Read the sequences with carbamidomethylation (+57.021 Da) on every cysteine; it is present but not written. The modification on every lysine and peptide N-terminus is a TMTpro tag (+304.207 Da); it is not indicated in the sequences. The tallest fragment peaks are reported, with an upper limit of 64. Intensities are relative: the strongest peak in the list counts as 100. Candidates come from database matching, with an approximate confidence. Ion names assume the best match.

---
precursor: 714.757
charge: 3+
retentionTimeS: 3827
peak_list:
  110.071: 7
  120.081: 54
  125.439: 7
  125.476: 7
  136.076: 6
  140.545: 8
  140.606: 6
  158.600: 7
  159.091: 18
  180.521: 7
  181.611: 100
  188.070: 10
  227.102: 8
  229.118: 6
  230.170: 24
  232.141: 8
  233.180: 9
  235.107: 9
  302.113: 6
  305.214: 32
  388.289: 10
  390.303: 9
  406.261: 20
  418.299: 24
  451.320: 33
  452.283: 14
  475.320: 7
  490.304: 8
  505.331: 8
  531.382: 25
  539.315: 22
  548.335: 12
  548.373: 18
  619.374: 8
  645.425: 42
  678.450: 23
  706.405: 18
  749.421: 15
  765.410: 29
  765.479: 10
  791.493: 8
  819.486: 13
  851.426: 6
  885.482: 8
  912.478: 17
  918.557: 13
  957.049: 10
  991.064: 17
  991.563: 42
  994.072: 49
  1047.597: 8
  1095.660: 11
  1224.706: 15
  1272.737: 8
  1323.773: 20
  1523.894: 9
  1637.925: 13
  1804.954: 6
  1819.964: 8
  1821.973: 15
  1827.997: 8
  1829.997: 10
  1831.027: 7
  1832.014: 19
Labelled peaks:
- 451.320: y1
- 548.373: y2
- 645.425: y3
- 1095.660: y6
- 548.335: y6^2
- 1224.706: y7
- 1323.773: y8
- 1523.894: y10
- 1637.925: y11
- 406.261: b1
- 505.331: b2
- 619.374: b3
- 706.405: b4
- 819.486: b5
- 918.557: b6
- 1047.597: b7
- 749.421: b10^2
- 791.493: a5
- 120.081: immonium F
- 305.214: tag ion
Matches:
  TVNSIVEFFRPPK, 0.99
Molecular formula: C88[13C]14H162N20[15N]4O25
Share of listed intensity explained: 36%
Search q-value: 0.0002
From protein: Intermembrane lipid transfer protein VPS13A (VPS13A, Q96RL7)
Protein positions: 597-609

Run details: Taxon: Homo sapiens. Sample conditions: material: Merkel cell carcinoma cells. The proteins had been digested by trypsin. Acquisition: HCD on Orbitrap Eclipse.